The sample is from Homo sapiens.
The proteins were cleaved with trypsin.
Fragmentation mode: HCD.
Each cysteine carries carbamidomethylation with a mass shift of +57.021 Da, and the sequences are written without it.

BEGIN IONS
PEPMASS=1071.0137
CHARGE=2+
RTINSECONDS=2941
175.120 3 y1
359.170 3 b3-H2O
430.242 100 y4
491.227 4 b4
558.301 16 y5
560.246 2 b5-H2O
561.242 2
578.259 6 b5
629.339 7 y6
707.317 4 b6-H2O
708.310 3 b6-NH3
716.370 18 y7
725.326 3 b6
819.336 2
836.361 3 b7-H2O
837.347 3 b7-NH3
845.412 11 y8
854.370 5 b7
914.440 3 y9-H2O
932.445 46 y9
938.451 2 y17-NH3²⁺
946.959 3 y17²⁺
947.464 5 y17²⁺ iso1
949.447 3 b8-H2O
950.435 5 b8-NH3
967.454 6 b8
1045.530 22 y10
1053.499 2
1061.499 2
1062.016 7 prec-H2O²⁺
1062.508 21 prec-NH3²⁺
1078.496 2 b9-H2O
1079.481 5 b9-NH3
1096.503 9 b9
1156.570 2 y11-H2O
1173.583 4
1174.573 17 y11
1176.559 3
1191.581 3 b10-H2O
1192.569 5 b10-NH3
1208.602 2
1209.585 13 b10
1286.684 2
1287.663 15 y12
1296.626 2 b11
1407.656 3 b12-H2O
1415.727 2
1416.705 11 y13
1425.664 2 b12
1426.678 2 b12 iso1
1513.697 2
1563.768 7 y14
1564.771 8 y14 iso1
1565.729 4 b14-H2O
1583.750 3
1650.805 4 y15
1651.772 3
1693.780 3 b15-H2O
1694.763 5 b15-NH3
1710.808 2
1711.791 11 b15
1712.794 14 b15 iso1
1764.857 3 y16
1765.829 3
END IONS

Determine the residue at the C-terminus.
R, that is, arginine.

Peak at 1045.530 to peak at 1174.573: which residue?
gap=129.043; residue=glutamine (Q) with deamidation; residue mass=129.043

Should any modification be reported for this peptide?
Affirmative: deamidation on Q9.

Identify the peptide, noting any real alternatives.
FTQNSFELQ[Deamidated]ISESAQPGTR [99%]

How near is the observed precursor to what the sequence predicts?
Theoretical m/z 1071.0109; mass error +2.6 ppm.